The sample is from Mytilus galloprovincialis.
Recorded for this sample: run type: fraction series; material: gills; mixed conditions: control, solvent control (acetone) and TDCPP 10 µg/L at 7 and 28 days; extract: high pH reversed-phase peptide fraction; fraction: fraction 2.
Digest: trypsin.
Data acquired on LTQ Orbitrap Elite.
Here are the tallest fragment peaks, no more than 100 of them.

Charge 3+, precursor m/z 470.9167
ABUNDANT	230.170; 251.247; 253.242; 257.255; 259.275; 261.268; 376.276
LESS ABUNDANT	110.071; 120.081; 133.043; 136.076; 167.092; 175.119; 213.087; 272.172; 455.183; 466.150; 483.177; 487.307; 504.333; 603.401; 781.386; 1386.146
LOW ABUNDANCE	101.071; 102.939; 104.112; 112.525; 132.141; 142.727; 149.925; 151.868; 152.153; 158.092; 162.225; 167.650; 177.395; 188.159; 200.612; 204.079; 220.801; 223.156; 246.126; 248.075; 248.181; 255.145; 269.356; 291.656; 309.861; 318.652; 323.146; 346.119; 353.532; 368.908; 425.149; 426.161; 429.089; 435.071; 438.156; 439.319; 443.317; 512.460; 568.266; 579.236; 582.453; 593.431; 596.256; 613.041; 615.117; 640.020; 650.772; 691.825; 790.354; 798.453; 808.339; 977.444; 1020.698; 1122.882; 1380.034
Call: C[+57.0215]ANHLPDVQK[+229.1629]
Est. probability: 99%
Lower-ranked matches: nothing close
PTMs: carbamidomethylation on C1 and a TMT 6/10/11-plex tag on K10
Molecular formula: C57[13C]4H100N17[15N]O18S
Theoretical neutral mass: 1409.7288 Da
Bond coverage: 6 of 9
From protein: Drebrin-like protein (MGAL_10B017490, A0A8B6H197)
Taxon: Mytilus galloprovincialis
Order not fixed by the main ion series: C1-N3, P6-D7
Explained peaks:
ion	m/z
imm Q	101.071
imm H	110.071
a1+	133.043
a2+	204.079
intact tag	230.170
internal ANH	323.146
b3+	346.119
y1+	376.276
a4+	455.183
b4-NH3+	466.150
b4+	483.177
y2-NH3+	487.307
y2+	504.333
a5+	568.266
b5-NH3+	579.236
b5+	596.256
y3+	603.401
y5-NH3+	798.453
b7+	808.339